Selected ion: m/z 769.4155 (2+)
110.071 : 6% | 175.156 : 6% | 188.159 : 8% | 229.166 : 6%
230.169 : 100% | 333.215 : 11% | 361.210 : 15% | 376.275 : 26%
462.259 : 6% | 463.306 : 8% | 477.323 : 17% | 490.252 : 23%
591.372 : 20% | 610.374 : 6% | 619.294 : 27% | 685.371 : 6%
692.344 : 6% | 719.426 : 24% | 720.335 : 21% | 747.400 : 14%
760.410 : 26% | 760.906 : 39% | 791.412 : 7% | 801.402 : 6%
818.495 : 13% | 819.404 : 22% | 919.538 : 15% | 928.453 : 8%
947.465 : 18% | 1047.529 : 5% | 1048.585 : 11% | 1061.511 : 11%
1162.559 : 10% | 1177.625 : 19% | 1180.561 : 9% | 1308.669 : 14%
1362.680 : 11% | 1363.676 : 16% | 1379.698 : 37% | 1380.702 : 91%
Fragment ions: {"230.169": "tag ion", "760.906": "precursor-NH3²⁺", "619.294": "b3", "760.410": "precursor-H2O²⁺", "376.275": "y1", "719.426": "y4", "490.252": "b2", "819.404": "b5", "720.335": "b4", "591.372": "y3", "1177.625": "y8", "947.465": "b6", "477.323": "y2", "919.538": "y6", "361.210": "b1", "818.495": "y5", "333.215": "a1", "1048.585": "y7", "1061.511": "b7", "1162.559": "b8", "791.412": "a5", "462.259": "a2", "692.344": "a4", "801.402": "b5-H2O"}
ID: (+229.16)-MEETVQNTK(+229.16)
Match probability: 0.99
Runners-up: none
Calculated monoisotopic mass: 1536.8223 Da | Explained intensity: 66% | Cleavages seen: 8 of 8 | Source protein: Golgin B1 (GOLGB1, A0A8V0XQ47) | Position in protein: 1797-1805 | Species: Gallus gallus | Order taken from the database: none

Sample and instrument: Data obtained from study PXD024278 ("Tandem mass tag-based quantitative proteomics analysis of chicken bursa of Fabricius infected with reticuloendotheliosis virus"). The sample derives from Gallus gallus. Sample details: strain: specific-pathogen-free chicken; material: bursa of Fabricius; fraction: 5. The proteins had been digested by trypsin. Fragmentation: HCD; instrument: Q Exactive Plus.